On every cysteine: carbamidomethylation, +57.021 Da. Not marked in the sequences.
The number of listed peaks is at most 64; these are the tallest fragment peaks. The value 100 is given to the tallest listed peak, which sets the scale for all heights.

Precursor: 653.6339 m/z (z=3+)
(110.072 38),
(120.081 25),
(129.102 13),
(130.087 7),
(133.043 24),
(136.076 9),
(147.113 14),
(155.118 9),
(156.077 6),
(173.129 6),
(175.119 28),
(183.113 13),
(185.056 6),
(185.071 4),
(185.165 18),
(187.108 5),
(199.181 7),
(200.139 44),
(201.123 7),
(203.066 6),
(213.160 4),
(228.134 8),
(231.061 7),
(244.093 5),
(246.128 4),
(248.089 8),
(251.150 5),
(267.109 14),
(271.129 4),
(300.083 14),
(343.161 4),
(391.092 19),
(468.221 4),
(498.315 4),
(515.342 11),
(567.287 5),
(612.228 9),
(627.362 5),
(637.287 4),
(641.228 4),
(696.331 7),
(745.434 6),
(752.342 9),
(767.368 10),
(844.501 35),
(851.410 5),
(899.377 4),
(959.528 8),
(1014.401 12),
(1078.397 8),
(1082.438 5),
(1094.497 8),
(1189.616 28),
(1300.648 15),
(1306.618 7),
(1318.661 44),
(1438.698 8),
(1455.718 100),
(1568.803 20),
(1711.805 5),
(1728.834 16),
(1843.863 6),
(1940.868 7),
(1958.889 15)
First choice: DDCLHETEDVTEALRR
Posterior probability: 99%
Could also be: -
Mods: only the fixed ones; Elemental formula: C78H127N25O32S; Calculated monoisotopic mass: 1957.8800 Da; Explained intensity: 60%; From protein: Cytochrome b-c1 complex subunit 7 (LOC118278790, A0A2H1VNP2); Position in protein: 31-46; Residues the ladder does not order: T7-E8, T11-E12, A13-R15
Peaks accounted for: 110.07 immonium H | 133.04 immonium C(cam) | 173.13 int. VT-CO | 175.12 y1+ | 183.11 int. VT-H2O | 201.12 int. VT | 203.07 a2+ | 231.06 b2+ | 251.15 int. LH | 267.11 int. HE | 391.09 b3+ | 498.32 y4-NH3+ | 515.34 y4+ | 627.36 y5-NH3+ | 745.43 y6+ | 844.50 y7+ | 959.53 y8+ | 1189.62 y10+ | 1300.65 y11-H2O+ | 1318.66 y11+ | 1438.70 y12-NH3+ | 1455.72 y12+ | 1568.80 y13+ | 1711.81 y14-NH3+ | 1728.83 y14+ | 1843.86 y15+ | 1958.89 prec+

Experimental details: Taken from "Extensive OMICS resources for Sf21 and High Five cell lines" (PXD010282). The study covers Spodoptera frugiperda and Trichoplusia ni. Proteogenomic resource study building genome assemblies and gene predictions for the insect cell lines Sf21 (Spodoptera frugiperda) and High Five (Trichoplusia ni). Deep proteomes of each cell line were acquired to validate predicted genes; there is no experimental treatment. Sample conditions: strain: Sf21; material: cells; extract: tryptic peptides, high pH reversed-phase prefractionated; method: MaxQuant Andromeda peak list, HCD FTMS. enzyme=trypsin. Charge deconvolution was applied to those fragments whose charge was readable.